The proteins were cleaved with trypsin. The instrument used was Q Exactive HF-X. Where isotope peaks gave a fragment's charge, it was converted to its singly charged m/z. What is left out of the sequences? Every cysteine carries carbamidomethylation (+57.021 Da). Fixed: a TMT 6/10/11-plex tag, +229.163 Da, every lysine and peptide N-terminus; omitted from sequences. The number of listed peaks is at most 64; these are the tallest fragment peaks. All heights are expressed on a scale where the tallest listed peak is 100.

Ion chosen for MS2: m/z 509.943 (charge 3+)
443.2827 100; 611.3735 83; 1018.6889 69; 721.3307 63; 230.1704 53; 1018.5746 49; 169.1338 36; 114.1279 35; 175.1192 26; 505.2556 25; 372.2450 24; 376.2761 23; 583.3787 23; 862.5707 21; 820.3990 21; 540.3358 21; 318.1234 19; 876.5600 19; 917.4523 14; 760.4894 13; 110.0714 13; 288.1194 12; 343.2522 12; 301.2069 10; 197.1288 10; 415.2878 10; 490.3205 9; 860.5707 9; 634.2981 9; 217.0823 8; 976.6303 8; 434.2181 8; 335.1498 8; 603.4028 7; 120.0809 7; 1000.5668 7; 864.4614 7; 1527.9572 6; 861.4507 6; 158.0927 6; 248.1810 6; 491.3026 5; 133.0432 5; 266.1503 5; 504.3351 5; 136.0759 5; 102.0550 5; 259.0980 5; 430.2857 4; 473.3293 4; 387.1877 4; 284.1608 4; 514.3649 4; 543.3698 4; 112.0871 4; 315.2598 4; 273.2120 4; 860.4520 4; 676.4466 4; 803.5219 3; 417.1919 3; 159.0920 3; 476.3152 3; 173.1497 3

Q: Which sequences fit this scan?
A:
- AAAPAPVSEAVCR (confidence 0.99)

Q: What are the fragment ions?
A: 443.2827 [b(3)], 611.3735 [b(5)], 721.3307 [y(6)], 230.1704 [cleaved tag], 169.1338 [internal PV-28], 175.1192 [y(1)], 505.2556 [y(4)], 372.2450 [b(2)], 583.3787 [a(5)], 820.3990 [y(7)], 540.3358 [b(4)], 318.1234 [y(2)-17], 917.4523 [y(8)], 288.1194 [internal SEA], 301.2069 [b(1)], 197.1288 [internal PV], 415.2878 [a(3)], 634.2981 [y(5)], 217.0823 [internal SE], 434.2181 [y(3)], 335.1498 [y(2)], 158.0927 [y(1)-17], 133.0432 [imm(C(cam))], 266.1503 [internal PAP], 102.0550 [imm(E)], 387.1877 [internal VSEA], 284.1608 [internal PVS], 112.0871 [imm(R-17)], 273.2120 [a(1)], 417.1919 [y(3)-17]